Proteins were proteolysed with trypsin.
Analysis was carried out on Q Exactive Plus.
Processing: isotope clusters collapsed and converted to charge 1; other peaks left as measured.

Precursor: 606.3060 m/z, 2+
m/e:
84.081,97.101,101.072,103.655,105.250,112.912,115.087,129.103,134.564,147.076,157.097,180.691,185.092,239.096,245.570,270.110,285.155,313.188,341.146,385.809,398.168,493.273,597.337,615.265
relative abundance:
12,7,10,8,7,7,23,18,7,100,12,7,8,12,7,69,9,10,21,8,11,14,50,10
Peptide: none found
Precursor neutral mass: 1210.597 Da